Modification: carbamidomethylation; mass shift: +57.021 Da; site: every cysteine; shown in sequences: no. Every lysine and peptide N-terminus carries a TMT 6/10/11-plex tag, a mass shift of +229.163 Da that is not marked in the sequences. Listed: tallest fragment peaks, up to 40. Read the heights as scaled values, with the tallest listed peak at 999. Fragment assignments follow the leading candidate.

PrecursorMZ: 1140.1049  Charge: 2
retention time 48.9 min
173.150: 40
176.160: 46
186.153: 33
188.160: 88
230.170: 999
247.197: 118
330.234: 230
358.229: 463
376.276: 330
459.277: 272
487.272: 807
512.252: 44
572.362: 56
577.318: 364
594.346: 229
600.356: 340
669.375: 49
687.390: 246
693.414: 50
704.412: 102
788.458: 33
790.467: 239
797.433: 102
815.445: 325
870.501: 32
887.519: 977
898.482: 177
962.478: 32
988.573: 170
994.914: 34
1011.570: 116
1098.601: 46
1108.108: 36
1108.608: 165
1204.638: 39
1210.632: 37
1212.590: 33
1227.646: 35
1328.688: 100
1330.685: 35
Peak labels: whole tag = 230.17 | y5 = 887.52 | b2 = 487.27 | b1 = 358.23 | y2-NH3 = 577.32 | b3 = 600.36 | y1 = 376.28 | b5 = 815.45 | a2 = 459.28 | b4 = 687.39 | y4 = 790.47 | a1 = 330.23 | y2 = 594.35 | b6-CH4SO = 898.48 | y6 = 988.57 | b7-CH4SO = 1011.57 | b5-H2O = 797.43 | b10-CH4SO = 1328.69 | a3 = 572.36 | y3 = 693.41 | b4-H2O = 669.38 | b8-CH4SO = 1098.60 | PPVW[Dioxidation] internal = 512.25 | y8 = 1204.64 | parent-CH4SO++ = 1108.11 | b9-CH4SO = 1227.65 | b6 = 962.48
Possible sequences:
1) QELSQM[Oxidation]LSETPPVW[Dioxidation]K (very likely, 90%)
Mass error: +1.4 ppm; Bond coverage: 13 of 14; Source protein: Calcium uptake protein 3, mitochondrial (Micu3, Q9CTY5); Order not shown by the fragments: S8-E9

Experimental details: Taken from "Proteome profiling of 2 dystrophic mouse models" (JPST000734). Species sampled: Mus musculus. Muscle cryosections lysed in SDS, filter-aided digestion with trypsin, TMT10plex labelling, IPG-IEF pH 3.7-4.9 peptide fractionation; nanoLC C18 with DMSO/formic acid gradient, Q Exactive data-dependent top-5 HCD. The sample: strain: C57BL/6 background; material: tibialis anterior muscle; health: mixed: healthy and Duchenne muscular dystrophy models; multiplexed genotypes: wild type, mdx, mdx52 (3 mice each); fraction: IEF fraction 47. Proteins were subjected to digestion with trypsin. Mass spectrometer Q Exactive, fragmentation HCD.